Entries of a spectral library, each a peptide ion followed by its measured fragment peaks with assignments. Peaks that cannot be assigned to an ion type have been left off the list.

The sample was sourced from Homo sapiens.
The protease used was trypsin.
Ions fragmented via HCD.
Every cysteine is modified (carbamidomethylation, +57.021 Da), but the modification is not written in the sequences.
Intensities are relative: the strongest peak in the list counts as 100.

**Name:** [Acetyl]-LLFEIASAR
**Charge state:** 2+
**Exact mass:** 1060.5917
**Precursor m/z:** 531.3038
Peak m/z     INTENSITY    assignment
======================================
120.081      25           immonium F
128.107      5            a1
156.102      4            b1
158.092      3            y1-NH3
159.076      1            int AS
175.119      11           y1
229.130      3            y2-NH3
233.165      22           int LF-CO
246.156      5            y2
249.123      10           int FE-CO
261.160      13           int LF
269.186      44           b2
277.118      22           int FE
316.162      4            y3-NH3
333.188      19           y3
386.214      1            y4-H2O
387.198      4            y4-NH3
388.207      1            y7-H2O(2+)
388.260      2            a3
390.202      12           int LFE
397.213      1            y7(2+)
404.225      45           y4
416.254      13           b3
499.298      1            y5-H2O
500.281      2            y5-NH3
517.309      74           y5
522.296      2            precursor-H2O(2+)
545.297      8            b4
628.341      9            y6-H2O
646.352      100          y6
658.383      1            b5
775.405      2            y7-H2O
776.396      2            y7-NH3
793.419      95           y7
906.503      13           y8
Confidence in the match: almost certain

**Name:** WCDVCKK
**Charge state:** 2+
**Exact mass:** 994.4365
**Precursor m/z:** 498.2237
Peak m/z     INTENSITY    assignment
======================================
129.102      20           y1-H2O
147.112      13           y1
159.091      100          immonium W
275.207      5            y2
319.121      5            a2
375.130      5            int CDV
435.236      13           y3
489.708      22           precursor-NH3(2+)
534.302      9            y4
649.330      32           y5
809.359      47           y6
Confidence in the match: almost certain